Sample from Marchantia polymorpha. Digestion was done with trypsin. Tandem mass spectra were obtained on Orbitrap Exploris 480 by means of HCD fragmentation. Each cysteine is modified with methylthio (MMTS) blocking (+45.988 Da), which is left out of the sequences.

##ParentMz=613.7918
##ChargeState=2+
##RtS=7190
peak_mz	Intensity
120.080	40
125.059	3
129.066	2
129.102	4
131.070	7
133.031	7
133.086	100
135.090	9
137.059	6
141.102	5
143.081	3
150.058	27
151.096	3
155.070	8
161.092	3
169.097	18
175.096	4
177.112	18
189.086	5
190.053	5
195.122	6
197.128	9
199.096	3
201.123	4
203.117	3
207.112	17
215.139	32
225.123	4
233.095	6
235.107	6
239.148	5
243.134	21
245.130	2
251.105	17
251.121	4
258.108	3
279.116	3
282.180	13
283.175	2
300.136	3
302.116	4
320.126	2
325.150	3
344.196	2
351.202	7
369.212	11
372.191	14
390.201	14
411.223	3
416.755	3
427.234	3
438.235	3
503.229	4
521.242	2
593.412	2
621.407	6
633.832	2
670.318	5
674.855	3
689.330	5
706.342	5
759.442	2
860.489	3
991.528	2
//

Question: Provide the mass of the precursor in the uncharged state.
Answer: (m/z − 1.00728) × 2 = 1225.569 Da.

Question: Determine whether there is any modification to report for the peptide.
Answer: None to report.

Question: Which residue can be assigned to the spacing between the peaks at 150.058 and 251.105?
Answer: Measured gap 101.047 versus residue mass 101.048: a match to threonine (T).

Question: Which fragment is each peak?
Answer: F immonium at 120.08, y(1) at 150.06, a(2) at 215.14, b(2)-H2O at 225.12, y(2)-H2O at 233.10, b(2) at 243.13, y(2) at 251.11, internal PAL at 282.18, internal MPA at 300.14, y(3)-H2O at 320.13, internal PALS at 369.21, b(3)-H2O at 372.19, b(3) at 390.20, b(4)-H2O at 503.23, b(4) at 521.24, b(6) at 689.33, y(7) at 706.34

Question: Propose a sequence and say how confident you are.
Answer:
1) EIFMPALSSTM | secure, 99%

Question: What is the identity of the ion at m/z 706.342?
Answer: m/z: 706.342 | Ion: y(7) | Description: the last 7 residues (PALSSTM), charge 1+

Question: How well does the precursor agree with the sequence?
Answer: From the calculated m/z, 613.7934, an error of -2.6 ppm follows.

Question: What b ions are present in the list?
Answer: b2, b3, b4 and b6.

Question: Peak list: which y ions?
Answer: y1, y2 and y7.